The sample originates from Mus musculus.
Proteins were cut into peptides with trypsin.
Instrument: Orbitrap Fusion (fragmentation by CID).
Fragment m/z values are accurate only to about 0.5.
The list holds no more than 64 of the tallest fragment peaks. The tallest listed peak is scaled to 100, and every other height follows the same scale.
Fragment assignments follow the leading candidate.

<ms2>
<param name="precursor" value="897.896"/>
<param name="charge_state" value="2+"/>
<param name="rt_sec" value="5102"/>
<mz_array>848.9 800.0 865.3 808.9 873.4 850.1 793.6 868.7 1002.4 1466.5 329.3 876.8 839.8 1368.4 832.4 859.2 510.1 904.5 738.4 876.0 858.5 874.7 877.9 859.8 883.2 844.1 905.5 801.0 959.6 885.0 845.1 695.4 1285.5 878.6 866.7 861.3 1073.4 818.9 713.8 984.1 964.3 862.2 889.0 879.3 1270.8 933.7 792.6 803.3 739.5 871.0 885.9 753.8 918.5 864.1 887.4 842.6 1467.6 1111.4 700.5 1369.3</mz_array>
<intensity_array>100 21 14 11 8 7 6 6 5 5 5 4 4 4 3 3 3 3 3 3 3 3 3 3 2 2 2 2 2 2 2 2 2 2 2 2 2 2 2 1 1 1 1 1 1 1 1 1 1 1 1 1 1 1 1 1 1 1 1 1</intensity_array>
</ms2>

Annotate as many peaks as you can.
  510.1 y4
  738.4 y6 +PM
  1002.4 y8 +PS(ph)
  1466.5 y12
  329.3 b1 +(tmt)-V
  793.6 b5
  904.5 y8-H3PO4
  1368.4 y12-H3PO4
  695.4 b5-H3PO4
  873.4 b6-NH3
  848.9 precursor-H3PO4 2+
  739.5 y6 isotope
  1369.3 y12-H3PO4 isotope
  1467.6 y12 isotope

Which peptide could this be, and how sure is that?
1. (tmt)-VPS(ph)EAPS(ph)PMPTHR (firm)

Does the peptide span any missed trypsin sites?
No missed sites.

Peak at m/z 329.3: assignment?
Assignment for m/z 329.3: b1, i.e. the first residue (V), charge 1+.